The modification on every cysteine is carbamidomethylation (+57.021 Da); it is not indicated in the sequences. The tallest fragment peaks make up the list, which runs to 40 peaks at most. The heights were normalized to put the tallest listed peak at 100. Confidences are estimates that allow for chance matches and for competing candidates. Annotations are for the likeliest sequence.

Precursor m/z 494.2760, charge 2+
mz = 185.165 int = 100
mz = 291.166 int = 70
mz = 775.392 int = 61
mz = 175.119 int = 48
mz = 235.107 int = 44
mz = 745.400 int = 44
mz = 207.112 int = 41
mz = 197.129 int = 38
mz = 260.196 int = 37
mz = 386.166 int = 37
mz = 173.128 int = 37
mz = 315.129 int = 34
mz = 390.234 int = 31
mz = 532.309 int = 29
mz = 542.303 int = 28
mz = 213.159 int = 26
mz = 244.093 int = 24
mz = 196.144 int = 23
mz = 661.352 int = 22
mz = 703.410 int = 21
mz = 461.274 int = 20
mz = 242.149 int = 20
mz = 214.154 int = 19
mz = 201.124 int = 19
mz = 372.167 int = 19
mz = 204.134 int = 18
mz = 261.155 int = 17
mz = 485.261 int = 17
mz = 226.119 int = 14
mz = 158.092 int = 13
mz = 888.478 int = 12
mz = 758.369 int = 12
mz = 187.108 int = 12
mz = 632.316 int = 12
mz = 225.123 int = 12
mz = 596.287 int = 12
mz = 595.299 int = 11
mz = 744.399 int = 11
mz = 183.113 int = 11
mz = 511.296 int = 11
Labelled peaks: y2 = 204.134, y3 = 291.166, y4 = 390.234, y5 = 461.274, y6 = 532.309, y7 = 661.352, y8 = 775.392, y9 = 888.478, b2 = 213.159, y2-NH3 = 187.108, y8-NH3 = 758.369, a2 = 185.165, AAV internal = 242.149, NEA internal = 315.129, NEAA internal = 386.166
Possible identities:
* VLNEAAVSGK | 99%
Bonds covered: 8 of 9 | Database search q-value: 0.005 | Measured neutral mass: 986.537 Da | Order not fixed by the main ion series: G9-K10

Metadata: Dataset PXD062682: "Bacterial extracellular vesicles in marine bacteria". Conditions of this sample: organism: marine metagenome; setting: surface seawater, about 6 m depth, South Pacific Ocean. The protein sample was treated with trypsin for digestion. The instrument was Q Exactive HF, and the fragmentation method was HCD.